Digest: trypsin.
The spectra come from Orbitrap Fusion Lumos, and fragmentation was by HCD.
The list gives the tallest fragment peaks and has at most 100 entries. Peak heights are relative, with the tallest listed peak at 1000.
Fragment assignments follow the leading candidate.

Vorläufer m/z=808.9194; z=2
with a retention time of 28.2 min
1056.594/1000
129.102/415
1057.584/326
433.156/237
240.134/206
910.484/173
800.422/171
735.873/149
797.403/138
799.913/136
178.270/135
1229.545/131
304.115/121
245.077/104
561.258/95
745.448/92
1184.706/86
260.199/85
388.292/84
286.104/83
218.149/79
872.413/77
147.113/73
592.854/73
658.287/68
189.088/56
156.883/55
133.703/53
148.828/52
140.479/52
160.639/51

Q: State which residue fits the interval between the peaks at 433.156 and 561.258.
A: The gap amounts to 128.102; the matching residue is lysine (K) at residue mass 128.095.

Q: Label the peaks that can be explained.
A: y(1) +K = 147.113, y(2) +I = 260.199, y(3) +K = 388.292, y(6) +DIE = 745.448, y(9) +PVD = 1056.594, y(10) +K = 1184.706, y(10)++ = 592.854, b(2) +TS = 189.088, b(3) +D = 304.115, b(4) +E = 433.156, b(5) +K = 561.258, b(8) +PVD = 872.413, b(11) +DIE = 1229.545, b(13)++ +KI = 735.873, y(1)-H2O = 129.102, b(3)-H2O = 286.104, parent-H2O++ = 799.913, parent-NH3++ = 800.422, internal DE = 245.077

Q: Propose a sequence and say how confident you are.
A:
1. TSDEKPVDDIEKIK [very high]